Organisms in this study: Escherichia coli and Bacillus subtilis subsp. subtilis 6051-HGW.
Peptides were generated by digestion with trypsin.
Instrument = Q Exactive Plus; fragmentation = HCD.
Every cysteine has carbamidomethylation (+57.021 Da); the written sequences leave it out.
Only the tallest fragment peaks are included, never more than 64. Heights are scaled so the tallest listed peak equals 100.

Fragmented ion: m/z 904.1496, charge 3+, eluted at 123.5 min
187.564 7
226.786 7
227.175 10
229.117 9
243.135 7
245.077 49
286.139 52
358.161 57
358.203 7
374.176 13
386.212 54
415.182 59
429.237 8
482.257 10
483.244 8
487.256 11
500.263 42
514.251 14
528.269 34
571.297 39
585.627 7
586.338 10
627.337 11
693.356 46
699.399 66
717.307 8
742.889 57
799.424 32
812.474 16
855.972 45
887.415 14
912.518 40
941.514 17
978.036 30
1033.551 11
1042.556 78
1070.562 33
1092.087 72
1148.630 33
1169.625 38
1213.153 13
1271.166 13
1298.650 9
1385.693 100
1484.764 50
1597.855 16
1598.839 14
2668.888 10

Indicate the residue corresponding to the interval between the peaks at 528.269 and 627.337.
A residue mass of 99.068, that of valine (V), matches the observed gap of 99.068.

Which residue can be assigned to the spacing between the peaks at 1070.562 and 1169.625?
A difference of 99.063 is observed; it matches valine (V), residue mass 99.068.

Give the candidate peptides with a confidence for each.
- GIDELVEMILLVSEVEELKANPNR | 99%

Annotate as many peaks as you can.
- internal-IL, 227.175
- internal-ID, 229.117
- internal-EL, 243.135
- internal-DE, 245.077
- b3, 286.139
- internal-IDE, 358.161
- internal-EMI, 374.176
- y3, 386.212
- b4, 415.182
- internal-LVSE, 429.237
- internal-EMIL, 487.256
- y4, 500.263
- b5, 528.269
- y5, 571.297
- b6, 627.337
- y12^2, 693.356
- y6, 699.399
- y13^2, 742.889
- y14^2, 799.424
- y7, 812.474
- y15^2, 855.972
- b8, 887.415
- y16^2, 912.518
- y8, 941.514
- y17^2, 978.036
- y18-18^2, 1033.551
- y18^2, 1042.556
- y9, 1070.562
- y19^2, 1092.087
- y20^2, 1148.630
- y10, 1169.625
- y21^2, 1213.153
- y11, 1298.650
- y12, 1385.693
- y13, 1484.764
- y14, 1597.855

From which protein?
Translation initiation factor IF-2 (infB, P17889, Bacillus subtilis), residues 368 to 391.

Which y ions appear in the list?
y3, y4, y5, y6, y7, y8, y9, y10, y11, y12, y13, y14, y15, y16, y17, y18, y19, y20 and y21.